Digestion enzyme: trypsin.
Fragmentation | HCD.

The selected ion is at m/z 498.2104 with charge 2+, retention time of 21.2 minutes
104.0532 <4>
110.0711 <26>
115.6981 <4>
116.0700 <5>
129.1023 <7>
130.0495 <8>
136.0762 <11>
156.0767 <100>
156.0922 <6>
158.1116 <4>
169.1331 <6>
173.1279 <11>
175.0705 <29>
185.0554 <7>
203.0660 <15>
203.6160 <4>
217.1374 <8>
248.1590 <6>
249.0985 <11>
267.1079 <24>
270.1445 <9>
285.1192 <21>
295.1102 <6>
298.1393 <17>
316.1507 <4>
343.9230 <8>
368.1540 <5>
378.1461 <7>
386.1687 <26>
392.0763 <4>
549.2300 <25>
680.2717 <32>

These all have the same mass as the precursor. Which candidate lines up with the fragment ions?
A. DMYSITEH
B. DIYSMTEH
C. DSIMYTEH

DSIMYTEH, listed as C. Match counts for b and y ions: 3 for A, 3 for B and 7 for C.

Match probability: 99%
Annotated peaks:
104.0532  M immonium
110.0711  H immonium
136.0762  Y immonium
156.0767  y1
175.0705  a2
185.0554  b2-H2O
203.0660  b2
267.1079  y2-H2O
285.1192  y2
295.1102  int. MY
298.1393  b3-H2O
316.1507  b3
368.1540  y3-H2O
386.1687  y3
549.2300  y4
680.2717  y5